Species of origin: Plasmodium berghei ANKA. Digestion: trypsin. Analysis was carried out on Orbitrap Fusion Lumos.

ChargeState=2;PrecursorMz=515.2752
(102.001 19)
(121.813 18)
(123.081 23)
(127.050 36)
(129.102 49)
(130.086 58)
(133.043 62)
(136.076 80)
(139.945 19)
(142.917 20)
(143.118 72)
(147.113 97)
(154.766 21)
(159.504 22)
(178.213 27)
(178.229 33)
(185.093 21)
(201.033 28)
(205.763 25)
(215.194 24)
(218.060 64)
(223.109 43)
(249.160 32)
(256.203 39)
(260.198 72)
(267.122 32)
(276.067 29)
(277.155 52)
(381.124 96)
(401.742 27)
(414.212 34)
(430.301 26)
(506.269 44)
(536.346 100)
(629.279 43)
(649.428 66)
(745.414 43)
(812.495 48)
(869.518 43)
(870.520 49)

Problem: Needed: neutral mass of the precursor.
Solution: 1028.536 Da, which is the difference m/z − 1.00728 multiplied by 2.

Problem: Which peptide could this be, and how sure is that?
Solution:
- C[Carbamidomethyl]GYIYLIK (almost certain, 99%)

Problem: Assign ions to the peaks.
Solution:
- y1, 147.113
- y2, 260.198
- y4, 536.346
- y5, 649.428
- y6, 812.495
- y7, 869.518
- b2, 218.060
- b3, 381.124
- y1-H2O, 129.102
- y1-NH3, 130.086
- a1, 133.043
- precursor-H2O(2+), 506.269
- internal-YI-CO, 249.160
- internal-YI, 277.155
- Imm-Y, 136.076

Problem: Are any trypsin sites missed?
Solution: Zero missed sites.